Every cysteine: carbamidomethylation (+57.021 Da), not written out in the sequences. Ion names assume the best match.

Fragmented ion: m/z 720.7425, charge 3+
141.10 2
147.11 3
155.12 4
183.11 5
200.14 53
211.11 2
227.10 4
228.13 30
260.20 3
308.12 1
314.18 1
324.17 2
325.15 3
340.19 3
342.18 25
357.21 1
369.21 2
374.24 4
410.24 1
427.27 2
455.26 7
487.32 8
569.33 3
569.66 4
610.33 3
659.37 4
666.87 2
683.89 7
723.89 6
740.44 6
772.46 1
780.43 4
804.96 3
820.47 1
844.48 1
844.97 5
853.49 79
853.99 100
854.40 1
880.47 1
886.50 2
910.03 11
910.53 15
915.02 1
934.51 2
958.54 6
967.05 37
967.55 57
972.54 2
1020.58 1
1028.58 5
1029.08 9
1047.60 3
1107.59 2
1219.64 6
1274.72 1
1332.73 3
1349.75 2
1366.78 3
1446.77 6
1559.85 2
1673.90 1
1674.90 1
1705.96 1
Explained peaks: 147.11 -> y1, 260.20 -> y2, 374.24 -> y3, 487.32 -> y4, 659.37 -> y6, 772.46 -> y7, 886.50 -> y8, 1366.78 -> y12, 683.89 -> y12 2+, 740.44 -> y13 2+, 804.96 -> y14 2+, 1705.96 -> y15, 853.49 -> y15 2+, 910.03 -> y16 2+, 967.05 -> y17 2+, 228.13 -> b2, 342.18 -> b3, 455.26 -> b4, 1047.60 -> b9, 1274.72 -> b11, 1673.90 -> b15, 357.21 -> y3-NH3, 1349.75 -> y12-NH3, 844.48 -> y15-H2O 2+, 844.97 -> y15-NH3 2+, 958.54 -> y17-NH3 2+, 211.11 -> b2-NH3, 324.17 -> b3-H2O, 325.15 -> b3-NH3, 200.14 -> a2, 314.18 -> a3, 427.27 -> a4, 227.10 -> int. PE, 340.19 -> int. LPE, 853.99 -> y15 2+ isotope, 910.53 -> y16 2+ isotope, 967.55 -> y17 2+ isotope, 1674.90 -> b15 isotope
Possible sequences:
- NINLPEIPRNINIGDLNIK: firm, 99%
Molecular formula: C95H162N28O29
Monoisotopic mass: 2159.2063 Da
Precursor error: -0.3 ppm
Share of listed intensity explained: 86%
Stretches of unproven order: N1-I2, P8-R9, N10-I11, G14-D15

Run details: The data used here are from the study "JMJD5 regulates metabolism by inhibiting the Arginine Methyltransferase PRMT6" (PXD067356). Species listed for the study: Homo sapiens and Mus musculus. Recorded for this sample: genotype: JMJD5 catalytically dead mutant. Enzymatic digestion was performed using trypsin. Acquisition: HCD on Orbitrap Fusion Lumos.